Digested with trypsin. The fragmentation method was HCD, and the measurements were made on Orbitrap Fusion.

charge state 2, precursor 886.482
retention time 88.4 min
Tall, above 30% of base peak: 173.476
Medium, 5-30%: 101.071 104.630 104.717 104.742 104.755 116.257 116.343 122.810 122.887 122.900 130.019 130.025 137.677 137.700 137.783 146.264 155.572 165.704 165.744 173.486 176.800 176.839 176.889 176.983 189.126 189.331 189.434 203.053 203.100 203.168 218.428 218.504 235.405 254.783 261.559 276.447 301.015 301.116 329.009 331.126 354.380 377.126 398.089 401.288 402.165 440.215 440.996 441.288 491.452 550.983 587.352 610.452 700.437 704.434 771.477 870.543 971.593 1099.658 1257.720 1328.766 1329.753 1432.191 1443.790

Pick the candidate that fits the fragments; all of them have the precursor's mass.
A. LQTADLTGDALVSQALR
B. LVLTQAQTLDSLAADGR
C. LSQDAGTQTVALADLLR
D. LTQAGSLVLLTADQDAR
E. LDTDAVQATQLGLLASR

C, sequence LSQDAGTQTVALADLLR.

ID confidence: very strong, 99%
Peak annotations: 771.48 y7, 971.59 y9, 1257.72 y12, 1099.66 y10, 1443.79 y14, 1328.77 y13, 401.29 y3, 700.44 y6, 331.13 int SQD, 870.54 y8, 402.17 int SQDA, 587.35 y5, 101.07 imm(Q)